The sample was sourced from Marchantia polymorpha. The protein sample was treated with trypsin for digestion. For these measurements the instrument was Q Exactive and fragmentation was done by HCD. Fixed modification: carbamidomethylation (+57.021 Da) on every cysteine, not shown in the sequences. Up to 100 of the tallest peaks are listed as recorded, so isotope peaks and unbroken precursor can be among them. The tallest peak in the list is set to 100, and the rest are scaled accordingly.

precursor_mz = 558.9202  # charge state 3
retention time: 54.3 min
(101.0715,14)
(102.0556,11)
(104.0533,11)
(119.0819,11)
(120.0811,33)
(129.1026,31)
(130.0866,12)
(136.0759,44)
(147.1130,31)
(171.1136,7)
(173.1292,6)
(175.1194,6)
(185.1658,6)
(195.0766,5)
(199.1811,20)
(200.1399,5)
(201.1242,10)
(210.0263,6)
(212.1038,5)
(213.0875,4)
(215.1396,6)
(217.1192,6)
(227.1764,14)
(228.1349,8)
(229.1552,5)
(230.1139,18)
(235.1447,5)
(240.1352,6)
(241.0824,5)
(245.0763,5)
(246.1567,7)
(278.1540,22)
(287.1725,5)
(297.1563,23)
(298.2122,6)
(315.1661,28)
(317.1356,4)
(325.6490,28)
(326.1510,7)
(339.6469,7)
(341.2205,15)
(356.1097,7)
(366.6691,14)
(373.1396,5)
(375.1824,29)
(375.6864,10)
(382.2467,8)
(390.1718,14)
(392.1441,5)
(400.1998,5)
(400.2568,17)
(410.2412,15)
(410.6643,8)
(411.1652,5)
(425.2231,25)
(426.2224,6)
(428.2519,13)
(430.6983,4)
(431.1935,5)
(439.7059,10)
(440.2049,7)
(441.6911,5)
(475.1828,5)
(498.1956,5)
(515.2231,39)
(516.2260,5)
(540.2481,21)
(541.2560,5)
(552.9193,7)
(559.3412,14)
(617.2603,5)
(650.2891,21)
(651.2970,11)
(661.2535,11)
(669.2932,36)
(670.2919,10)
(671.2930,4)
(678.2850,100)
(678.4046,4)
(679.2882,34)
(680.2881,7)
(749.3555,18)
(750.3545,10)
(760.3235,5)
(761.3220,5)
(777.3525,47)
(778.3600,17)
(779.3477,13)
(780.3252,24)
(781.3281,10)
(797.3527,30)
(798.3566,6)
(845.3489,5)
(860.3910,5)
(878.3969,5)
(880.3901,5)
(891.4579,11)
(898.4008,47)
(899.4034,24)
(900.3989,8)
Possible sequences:
1. NERDYVTQEDFMK [99%]
Formula: C71H107N19O26S | Error: +1.9 ppm | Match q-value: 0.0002 | Observed mass: 1673.739 Da | Order not fixed by the main ion series: N1-D4
Labelled peaks:
  101.07 immonium Q
  102.06 immonium E
  104.05 immonium M
  120.08 immonium F
  129.10 y1-H2O
  130.09 y1-NH3
  136.08 immonium Y
  147.11 y1
  173.13 internal VT-CO
  201.12 internal VT
  212.10 internal TQ-H2O
  230.11 internal TQ
  245.08 internal ED
  278.15 y2
  339.65 b5 2+
  390.17 y6-H2O 2+
  392.14 internal EDF
  425.22 y3
  426.22 y3 isotope
  430.70 b7-H2O 2+
  431.19 b7-NH3 2+
  439.71 b7 2+
  440.20 b7 2+ isotope
  498.20 b4-NH3
  515.22 b4
  516.23 b4 isotope
  540.25 y4
  541.26 y4 isotope
  552.92 precursor-H2O 3+
  617.26 b10-NH3 2+
  650.29 a5
  651.30 a5 isotope
  661.25 b5-NH3
  669.29 y5
  670.29 y5 isotope
  671.29 y5 2nd isotope
  678.29 b5
  679.29 b5 isotope
  680.29 b5 2nd isotope
  749.36 a6
  750.35 a6 isotope
  760.32 b6-NH3
  761.32 b6-NH3 isotope
  777.35 b6
  778.36 b6 isotope
  779.35 y6-H2O
  780.33 y6-NH3
  781.33 y6-NH3 isotope
  797.35 y6
  798.36 y6 isotope
  860.39 b7-H2O
  878.40 b7
  880.39 y7-H2O
  898.40 y7
  899.40 y7 isotope
  900.40 y7 2nd isotope